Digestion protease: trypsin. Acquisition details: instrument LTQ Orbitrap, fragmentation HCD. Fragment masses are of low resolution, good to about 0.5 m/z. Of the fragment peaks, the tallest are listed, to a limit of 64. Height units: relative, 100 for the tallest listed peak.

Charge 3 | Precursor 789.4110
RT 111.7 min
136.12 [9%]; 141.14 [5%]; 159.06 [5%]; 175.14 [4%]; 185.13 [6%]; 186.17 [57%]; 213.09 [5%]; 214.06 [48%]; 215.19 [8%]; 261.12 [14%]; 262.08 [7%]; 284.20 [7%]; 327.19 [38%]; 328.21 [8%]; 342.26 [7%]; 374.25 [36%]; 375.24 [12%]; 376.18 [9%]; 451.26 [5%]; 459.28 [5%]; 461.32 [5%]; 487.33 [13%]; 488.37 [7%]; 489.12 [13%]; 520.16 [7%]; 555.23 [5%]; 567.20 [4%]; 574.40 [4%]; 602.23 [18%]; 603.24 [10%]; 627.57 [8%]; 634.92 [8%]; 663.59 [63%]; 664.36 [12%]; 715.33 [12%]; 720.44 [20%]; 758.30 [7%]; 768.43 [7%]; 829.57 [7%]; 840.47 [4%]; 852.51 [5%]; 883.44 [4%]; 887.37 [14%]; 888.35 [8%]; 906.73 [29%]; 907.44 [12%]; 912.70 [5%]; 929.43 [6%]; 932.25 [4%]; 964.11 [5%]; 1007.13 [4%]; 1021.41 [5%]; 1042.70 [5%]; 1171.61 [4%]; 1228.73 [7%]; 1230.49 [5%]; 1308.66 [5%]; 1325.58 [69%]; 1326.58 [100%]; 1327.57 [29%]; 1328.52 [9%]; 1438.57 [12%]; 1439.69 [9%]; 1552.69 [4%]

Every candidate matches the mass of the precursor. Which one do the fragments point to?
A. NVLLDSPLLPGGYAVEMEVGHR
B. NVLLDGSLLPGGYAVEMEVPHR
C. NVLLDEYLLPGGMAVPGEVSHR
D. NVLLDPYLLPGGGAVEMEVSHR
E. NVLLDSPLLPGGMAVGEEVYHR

Candidate D. Count the b and y ions that match: 9 for A, 8 for B, 8 for C, 14 for D and 9 for E.

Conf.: confident
Ion assignments: [(1325.58, "y13"), (663.59, "y13++"), (186.17, "a2"), (214.06, "b2"), (327.19, "b3"), (906.73, "y17++"), (887.37, "y7"), (1438.57, "y14"), (1439.69, "y14 isotope"), (136.12, "immonium Y"), (888.35, "y7 isotope"), (758.30, "y6"), (1308.66, "y13-NH3"), (555.23, "b5"), (964.11, "y18++"), (175.14, "y1"), (1171.61, "y11")]